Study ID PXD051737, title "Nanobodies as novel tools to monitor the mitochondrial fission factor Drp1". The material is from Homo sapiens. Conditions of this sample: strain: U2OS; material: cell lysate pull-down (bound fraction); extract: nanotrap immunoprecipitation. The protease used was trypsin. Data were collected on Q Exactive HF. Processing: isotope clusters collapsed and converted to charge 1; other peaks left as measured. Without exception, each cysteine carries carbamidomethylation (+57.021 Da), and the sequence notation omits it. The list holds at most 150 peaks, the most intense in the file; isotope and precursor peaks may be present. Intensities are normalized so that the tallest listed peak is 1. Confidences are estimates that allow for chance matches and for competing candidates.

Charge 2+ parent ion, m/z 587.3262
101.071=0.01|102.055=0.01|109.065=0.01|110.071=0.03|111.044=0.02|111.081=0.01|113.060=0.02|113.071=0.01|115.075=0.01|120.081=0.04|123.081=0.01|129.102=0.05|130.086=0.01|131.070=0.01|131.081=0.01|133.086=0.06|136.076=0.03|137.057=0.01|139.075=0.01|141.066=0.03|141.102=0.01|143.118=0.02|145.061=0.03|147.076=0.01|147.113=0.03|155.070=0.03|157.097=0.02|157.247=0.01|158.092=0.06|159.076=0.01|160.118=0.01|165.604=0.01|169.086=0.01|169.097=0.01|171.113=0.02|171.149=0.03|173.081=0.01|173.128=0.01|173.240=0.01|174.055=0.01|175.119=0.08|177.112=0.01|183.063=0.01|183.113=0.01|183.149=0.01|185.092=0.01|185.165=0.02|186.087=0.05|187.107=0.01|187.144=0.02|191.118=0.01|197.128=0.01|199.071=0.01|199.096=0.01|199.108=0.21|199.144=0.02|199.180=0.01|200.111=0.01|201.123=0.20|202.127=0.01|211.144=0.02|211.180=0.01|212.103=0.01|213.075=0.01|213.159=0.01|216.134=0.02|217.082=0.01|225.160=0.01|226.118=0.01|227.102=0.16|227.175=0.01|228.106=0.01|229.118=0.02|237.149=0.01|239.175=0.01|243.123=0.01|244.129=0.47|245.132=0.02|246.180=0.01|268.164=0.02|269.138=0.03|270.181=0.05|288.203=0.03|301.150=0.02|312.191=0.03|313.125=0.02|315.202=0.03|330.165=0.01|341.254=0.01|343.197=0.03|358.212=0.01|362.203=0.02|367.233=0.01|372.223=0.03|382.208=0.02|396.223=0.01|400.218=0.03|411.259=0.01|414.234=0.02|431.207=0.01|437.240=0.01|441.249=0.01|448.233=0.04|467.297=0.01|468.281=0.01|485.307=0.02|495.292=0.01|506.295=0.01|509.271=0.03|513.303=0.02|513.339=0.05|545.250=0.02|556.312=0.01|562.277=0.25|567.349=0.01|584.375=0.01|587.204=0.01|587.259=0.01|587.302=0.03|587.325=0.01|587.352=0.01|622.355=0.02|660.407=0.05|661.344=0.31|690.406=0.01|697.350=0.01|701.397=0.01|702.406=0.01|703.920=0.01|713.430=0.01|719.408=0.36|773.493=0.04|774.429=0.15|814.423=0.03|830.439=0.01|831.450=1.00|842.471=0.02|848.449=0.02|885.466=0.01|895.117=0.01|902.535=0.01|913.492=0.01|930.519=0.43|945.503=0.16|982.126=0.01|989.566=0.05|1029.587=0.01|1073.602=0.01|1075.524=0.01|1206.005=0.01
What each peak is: 175.119 [y1 +R], 288.203 [y2 +L], 448.233 [y3 +C], 562.277 [y4 +N], 661.344 [y5 +V], 774.429 [y6 +L], 831.450 [y7 +G], 930.519 [y8 +V], 1029.587 [y9 +V], 145.061 [b2 +SG], 244.129 [b3 +V], 343.197 [b4 +V], 400.218 [b5 +G], 513.303 [b6 +L], 158.092 [y1-NH3], 431.207 [y3-NH3], 545.250 [y4-NH3], 814.423 [y7-NH3], 913.492 [y8-NH3], 226.118 [b3-H2O], 382.208 [b5-H2O], 495.292 [b6-H2O], 216.134 [a3], 315.202 [a4], 372.223 [a5], 485.307 [a6], 587.325 [prec^2+], 129.102 [int(GV-CO)], 143.118 [int(GL-CO)], 157.097 [int(GV)], 171.113 [int(GL)], 171.149 [int(VV-CO)], 185.165 [int(LV-CO)], 199.144 [int(VV)], 213.159 [int(LV)], 270.181 [int(VGL)], 245.132 [b3 isotope]
Peptide: SGVVGLVNCLR
Match confidence: very strong
Modifications: only the fixed ones | Precursor mass error: +3.6 ppm | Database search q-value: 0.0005 | Protein: Fatty acid synthase (FASN, P49327) | Residues: 1451-1461 | Taxon: Homo sapiens | Neutral mass: 1172.638 Da | Termini: one end was not made by the enzyme | Residues whose order the peaks leave open: S1-G2